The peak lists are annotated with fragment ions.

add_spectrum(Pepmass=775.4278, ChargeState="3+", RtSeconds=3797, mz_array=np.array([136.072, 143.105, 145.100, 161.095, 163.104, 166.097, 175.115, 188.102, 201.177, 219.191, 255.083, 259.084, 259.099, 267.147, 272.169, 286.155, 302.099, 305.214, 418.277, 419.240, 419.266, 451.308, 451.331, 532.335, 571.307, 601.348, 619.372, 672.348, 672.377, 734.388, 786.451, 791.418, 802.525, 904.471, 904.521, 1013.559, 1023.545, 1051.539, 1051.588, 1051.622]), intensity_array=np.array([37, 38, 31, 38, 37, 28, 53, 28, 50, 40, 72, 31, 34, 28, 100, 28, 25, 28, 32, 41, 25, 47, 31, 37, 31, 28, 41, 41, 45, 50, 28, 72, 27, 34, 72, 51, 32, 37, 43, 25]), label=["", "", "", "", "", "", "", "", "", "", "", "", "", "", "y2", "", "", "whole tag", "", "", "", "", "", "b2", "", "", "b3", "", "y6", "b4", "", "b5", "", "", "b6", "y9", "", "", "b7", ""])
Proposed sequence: [+304.2054]-NLSN[+0.9840]GIFFLDLLTAVEPR (confidence 0.98)
PTMs: an iTRAQ 8-plex tag on the N-terminus and deamidation on N4 | Calculated mass: 2323.2731 Da | Precursor error: -4.9 ppm | Bond coverage: 9 of 17 | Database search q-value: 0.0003 | Precursor neutral mass: 2323.262 Da | Order taken from the database: N1-L2, F8-L9, D10-L12, T13-E16, P17-R18

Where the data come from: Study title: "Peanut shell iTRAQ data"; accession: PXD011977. The origin of the sample is Arachis hypogaea. Sample conditions: run type: fraction series; material: shell; extract: high-pH reversed-phase peptide fraction; itraq channels: mixed treatment conditions. The proteins had been digested by trypsin. Spectrometer: TripleTOF 5600.